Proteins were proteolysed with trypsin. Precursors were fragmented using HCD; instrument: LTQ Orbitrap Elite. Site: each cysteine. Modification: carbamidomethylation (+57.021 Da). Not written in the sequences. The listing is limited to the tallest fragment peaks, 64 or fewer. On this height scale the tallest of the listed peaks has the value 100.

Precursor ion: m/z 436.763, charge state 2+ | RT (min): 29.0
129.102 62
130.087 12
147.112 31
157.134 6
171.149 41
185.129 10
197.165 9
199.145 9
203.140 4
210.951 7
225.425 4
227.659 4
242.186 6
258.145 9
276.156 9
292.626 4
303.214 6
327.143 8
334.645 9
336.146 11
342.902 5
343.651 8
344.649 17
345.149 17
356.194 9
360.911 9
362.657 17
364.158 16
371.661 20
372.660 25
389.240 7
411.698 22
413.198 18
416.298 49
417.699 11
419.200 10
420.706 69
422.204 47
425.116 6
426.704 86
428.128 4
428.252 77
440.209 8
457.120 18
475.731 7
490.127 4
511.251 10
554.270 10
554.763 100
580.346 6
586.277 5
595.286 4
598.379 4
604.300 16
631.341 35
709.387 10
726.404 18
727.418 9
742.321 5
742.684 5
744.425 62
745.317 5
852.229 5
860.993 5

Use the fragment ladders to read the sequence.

The precursor at m/z 436.763, charge 2+, has a neutral mass of 871.511 Da.

Series: y; read from: C-terminus; start: water plus a proton (19.018):
y1 147.112: +128.094 = K
y2 276.156: +129.044 = E
y3 389.240: +113.084 = L/I
y5 631.341: +242.101 = possibly N + Q (order not shown)
y6 744.425: +113.084 = L/I
From the last y ion up to MH+: 128.09 = K

Result: KL[242.101]LEK, incomplete where a mass is shown. L is written for L/I.

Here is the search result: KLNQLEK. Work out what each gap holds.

242.101: NQ, 242.102 by calculation
The peptide's calculated mass is 871.513 Da.

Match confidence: 98%
Peaks accounted for:
129.102	y1-H2O
130.087	y1-NH3
147.112	y1
242.186	b2
258.145	y2-H2O
276.156	y2
356.194	int. LNQ
389.240	y3
428.252	prec-NH3^2+
580.346	b5-NH3
631.341	y5
709.387	b6-NH3
744.425	y6